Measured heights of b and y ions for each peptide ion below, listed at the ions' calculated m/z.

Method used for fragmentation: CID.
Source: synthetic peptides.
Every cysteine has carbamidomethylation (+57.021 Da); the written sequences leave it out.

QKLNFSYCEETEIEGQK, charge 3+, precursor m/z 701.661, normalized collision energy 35
242.648 / 2 = b4 2+ | 257.161 / 2 = b2 | 275.171 / 1 = y2 | 287.663 / 1 = y5 2+ | 332.193 / 14 = y3
352.185 / 1 = y6 2+ | 370.245 / 4 = b3 | 402.709 / 10 = y7 2+ | 441.229 / 15 = b7 2+ | 461.235 / 22 = y4
467.230 / 8 = y8 2+ | 484.288 / 9 = b4 | 521.245 / 8 = b8 2+ | 531.751 / 9 = y9 2+ | 574.320 / 30 = y5
585.766 / 10 = b9 2+ | 611.766 / 21 = y10 2+ | 631.356 / 11 = b5 | 650.287 / 31 = b10 2+ | 693.298 / 100 = y11 2+
718.388 / 6 = b6 | 736.814 / 11 = y12 2+ | 765.332 / 16 = b12 2+ | 804.410 / 48 = y7 | 810.348 / 14 = y13 2+
821.875 / 15 = b13 2+ | 867.370 / 9 = y14 2+ | 881.452 / 12 = b7 | 886.396 / 31 = b14 2+ | 914.907 / 9 = b15 2+
923.912 / 6 = y15 2+ | 933.452 / 25 = y8 | 978.936 / 24 = b16 2+ | 987.959 / 9 = y16 2+ | 1041.482 / 4 = b8
1062.495 / 21 = y9 | 1170.525 / 5 = b9 | 1222.526 / 5 = y10

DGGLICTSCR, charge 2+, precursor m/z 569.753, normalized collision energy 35
173.056 / 2 = b2 | 175.119 / 2 = y1 | 230.077 / 19 = b3 | 335.150 / 8 = y2 | 342.134 / 2 = y5 2+
343.161 / 40 = b4 | 398.676 / 3 = y6 2+ | 422.182 / 15 = y3 | 455.218 / 7 = y7 2+ | 456.245 / 35 = b5
483.728 / 7 = y8 2+ | 512.239 / 3 = y9 2+ | 523.229 / 18 = y4 | 616.276 / 8 = b6 | 683.260 / 100 = y5
717.324 / 5 = b7 | 796.344 / 63 = y6 | 804.356 / 6 = b8 | 909.428 / 2 = y7 | 964.386 / 4 = b9

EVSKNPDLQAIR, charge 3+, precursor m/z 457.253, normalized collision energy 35
175.119 / 2 = y1 | 229.118 / 2 = b2 | 244.153 / 5 = y4 2+ | 288.203 / 5 = y2 | 300.695 / 6 = y5 2+
359.240 / 18 = y3 | 385.688 / 1 = b7 2+ | 406.735 / 100 = y7 2+ | 442.230 / 5 = b8 2+ | 444.245 / 1 = b4
487.299 / 12 = y4 | 506.259 / 2 = b9 2+ | 527.804 / 5 = y9 2+ | 541.777 / 12 = b10 2+ | 571.320 / 21 = y10 2+
598.320 / 2 = b11 2+ | 600.383 / 3 = y5 | 770.368 / 1 = b7

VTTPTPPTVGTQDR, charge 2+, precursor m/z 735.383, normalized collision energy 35
290.146 / 1 = y2 | 485.751 / 44 = y9 2+ | 500.271 / 7 = b5 | 536.275 / 2 = y10 2+ | 576.274 / 20 = y5
584.801 / 100 = y11 2+ | 635.325 / 56 = y12 2+ | 675.342 / 5 = y6 | 685.849 / 3 = y13 2+ | 694.377 / 1 = b7
873.442 / 3 = y8 | 894.493 / 6 = b9 | 970.495 / 36 = y9 | 1052.562 / 1 = b11 | 1071.543 / 9 = y10
1168.596 / 15 = y11 | 1269.643 / 2 = y12 | 1295.648 / 2 = b13

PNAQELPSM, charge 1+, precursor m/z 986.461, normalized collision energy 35
283.140 / 2 = b3 | 334.143 / 1 = y3 | 411.199 / 11 = b4 | 447.227 / 2 = y4 | 540.241 / 12 = b5
653.325 / 100 = b6 | 704.328 / 2 = y6 | 750.378 / 5 = b7 | 775.365 / 3 = y7 | 837.410 / 9 = b8

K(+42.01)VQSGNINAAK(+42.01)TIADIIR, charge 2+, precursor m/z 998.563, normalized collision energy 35
288.203 / 2 = y2 | 398.240 / 8 = b3 | 401.287 / 17 = y3 | 485.272 / 4 = b4 | 516.314 / 26 = y4
542.293 / 3 = b5 | 587.351 / 62 = y5 | 614.356 / 2 = y11 2+ | 656.336 / 6 = b6 | 670.898 / 1 = y12 2+
700.435 / 31 = y6 | 756.431 / 2 = y14 2+ | 769.420 / 32 = b7 | 798.423 / 3 = b15 2+ | 801.483 / 81 = y7
854.965 / 27 = b16 2+ | 863.976 / 50 = y16 2+ | 883.463 / 12 = b8 | 913.510 / 4 = y17 2+ | 954.500 / 19 = b9
971.588 / 47 = y8 | 1025.537 / 11 = b10 | 1042.625 / 47 = y9 | 1113.663 / 39 = y10 | 1195.643 / 33 = b11
1227.706 / 100 = y11 | 1296.691 / 13 = b12 | 1340.790 / 27 = y12 | 1409.775 / 27 = b13 | 1454.833 / 15 = y13
1480.812 / 13 = b14 | 1511.854 / 22 = y14 | 1595.839 / 10 = b15 | 1598.886 / 36 = y15 | 1708.923 / 8 = b16
1726.945 / 11 = y16 | 1822.007 / 16 = b17

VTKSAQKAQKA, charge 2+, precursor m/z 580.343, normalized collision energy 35
201.123 / 2 = b2 | 218.150 / 8 = y2 | 244.147 / 3 = b5 2+ | 329.218 / 3 = b3 | 407.743 / 2 = b8 2+
416.250 / 5 = b4 | 417.246 / 10 = y4 | 471.772 / 13 = b9 2+ | 480.285 / 44 = y9 2+ | 487.287 / 1 = b5
530.809 / 24 = y10 2+ | 535.819 / 100 = b10 2+ | 545.341 / 29 = y5 | 615.346 / 7 = b6 | 673.399 / 3 = y6
743.441 / 22 = b7 | 744.436 / 10 = y7 | 814.478 / 9 = b8 | 831.468 / 23 = y8 | 942.537 / 18 = b9
959.563 / 6 = y9